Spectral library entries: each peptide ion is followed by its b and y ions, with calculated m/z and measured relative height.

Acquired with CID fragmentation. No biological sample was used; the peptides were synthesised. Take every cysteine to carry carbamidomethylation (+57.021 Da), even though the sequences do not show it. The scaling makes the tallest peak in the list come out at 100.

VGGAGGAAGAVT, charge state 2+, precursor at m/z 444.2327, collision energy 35
157.097	1	b2
214.119	1	b3
219.134	7	y2
285.156	3	b4
290.171	1	y3
342.177	3	b5
347.193	8	y4
399.199	2	b6
418.230	8	y5
470.236	8	b7
489.267	2	y6
541.273	14	b8
546.288	3	y7
598.294	4	b9
603.310	4	y8
669.331	22	b10
674.347	1	y9
731.368	1	y10
768.400	100	b11
788.390	1	y11

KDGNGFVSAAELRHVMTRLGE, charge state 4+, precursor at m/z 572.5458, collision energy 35
205.082	1	y2
208.100	1	b4^2
236.611	1	b5^2
237.637	1	y4^2
244.129	1	b2
288.161	1	y5^2
301.151	2	b3
310.145	1	b6^2
314.832	1	y8^3
318.166	1	y3
353.681	1	y6^2
359.680	1	b7^2
403.196	4	b8^2
403.215	4	y7^2
404.561	3	y10^3
415.194	2	b4
438.714	2	b9^2
447.575	1	y11^3
449.233	3	b13^3
471.254	10	y12^3
471.745	10	y8^2
472.215	7	b5
474.233	3	b10^2
474.267	3	y4
494.920	16	b14^3
494.933	16	y13^3
523.944	44	y14^3
527.943	7	b15^3
549.795	3	y9^2
556.966	16	y15^3
571.623	1	b16^3
575.315	1	y5
595.296	1	b12^2
605.305	1	b17^3
605.989	10	y16^3
606.338	10	y10^2
619.283	19	b6
657.339	3	b18^3
670.859	25	y11^2
673.347	3	b13^2
682.018	7	y19^3
706.355	56	y6
706.377	56	y12^2
718.352	12	b7
720.360	42	y20^3
741.876	46	b14^2
741.896	46	y13^2
785.412	100	y14^2
791.410	1	b15^2
805.384	4	b8
805.424	4	y7
834.946	18	y15^2
856.930	1	b16^2
876.421	3	b9
907.454	1	b17^2
908.480	2	y16^2
936.991	2	y17^2
942.483	1	y8
947.458	1	b10
985.505	1	b18^2
1022.523	1	y19^2
1042.047	1	b19^2
1070.558	1	b20^2
1076.501	1	b11
1189.585	1	b12
1345.686	1	b13

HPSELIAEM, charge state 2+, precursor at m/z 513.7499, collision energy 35
150.058	14	y1
226.100	1	b4^2
235.119	20	b2
279.101	24	y2
322.151	1	b3
339.184	1	b6^2
350.138	32	y3
374.703	13	b7^2
439.224	63	b8^2
451.194	2	b4
463.222	19	y4
564.278	13	b5
576.306	2	y5
677.362	64	b6
705.349	1	y6
748.399	51	b7
792.381	1	y7
877.441	100	b8

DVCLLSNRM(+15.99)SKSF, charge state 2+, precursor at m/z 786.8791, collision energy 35
215.103	1	b2
253.118	5	y2
375.133	63	b3
381.213	8	y3
386.195	1	y6^2
443.216	4	y7^2
468.245	7	y4
479.742	1	b8^2
486.732	3	y8^2
488.217	45	b4
543.274	5	y9^2
553.260	2	b9^2
599.816	13	y10^2
601.301	27	b5
615.281	13	y5
660.824	10	b11^2
679.831	34	y11^2
688.333	14	b6
704.340	85	b12^2
729.366	89	y12^2
771.382	14	y6
802.376	1	b7
885.425	25	y7
958.477	27	b8
972.457	100	y8
1085.541	48	y9
1105.513	24	b9
1192.545	41	b10
1198.625	17	y10
1320.640	11	b11
1358.656	4	y11
1407.672	1	b12